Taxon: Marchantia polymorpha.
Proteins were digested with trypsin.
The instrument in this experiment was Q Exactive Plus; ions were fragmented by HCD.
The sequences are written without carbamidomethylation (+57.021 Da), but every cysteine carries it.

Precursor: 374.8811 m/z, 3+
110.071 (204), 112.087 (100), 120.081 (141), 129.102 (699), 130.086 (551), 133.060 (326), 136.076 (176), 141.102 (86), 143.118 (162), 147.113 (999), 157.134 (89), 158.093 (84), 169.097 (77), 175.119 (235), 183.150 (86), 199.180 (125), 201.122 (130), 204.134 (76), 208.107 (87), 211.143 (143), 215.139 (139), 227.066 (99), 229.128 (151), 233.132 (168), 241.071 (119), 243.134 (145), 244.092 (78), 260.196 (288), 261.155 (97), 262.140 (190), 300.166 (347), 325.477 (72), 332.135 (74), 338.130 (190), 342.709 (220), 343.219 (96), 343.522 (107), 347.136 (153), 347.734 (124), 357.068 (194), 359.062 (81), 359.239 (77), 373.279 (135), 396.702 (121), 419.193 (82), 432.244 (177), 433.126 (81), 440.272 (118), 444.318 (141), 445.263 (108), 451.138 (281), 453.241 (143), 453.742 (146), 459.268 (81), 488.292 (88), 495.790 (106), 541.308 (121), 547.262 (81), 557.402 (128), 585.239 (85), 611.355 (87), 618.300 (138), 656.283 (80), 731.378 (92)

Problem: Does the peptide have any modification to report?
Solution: None to report.

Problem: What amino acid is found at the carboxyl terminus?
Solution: Lysine [K].

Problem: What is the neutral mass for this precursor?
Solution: Evaluating 3 × (m/z − 1.00728) gives 1121.621 Da.

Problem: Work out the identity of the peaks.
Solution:
mz,ion
147.113,y1
129.102,y1-H2O
130.086,y1-NH3
260.196,y2
110.071,immonium H
444.318,y4
373.279,y3
557.402,y5
347.734,y6^2
440.272,y8^2
495.790,y9-NH3^2
227.066,b2-NH3
244.092,b2

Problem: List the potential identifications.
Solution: DQNAHLAILK
Conf.: 99%
Alternative assignments: n/a

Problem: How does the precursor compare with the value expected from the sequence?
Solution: Computed m/z 374.8804, giving +1.9 ppm error.

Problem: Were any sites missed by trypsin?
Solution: No.

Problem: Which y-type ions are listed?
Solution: y1, y2, y3, y4, y5, y6 and y8.

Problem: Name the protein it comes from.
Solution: CTP synthase (AXG93_1923s1840, A0A176VDH8), residues 259 to 268; the same sequence is also encoded elsewhere (other genes: 1).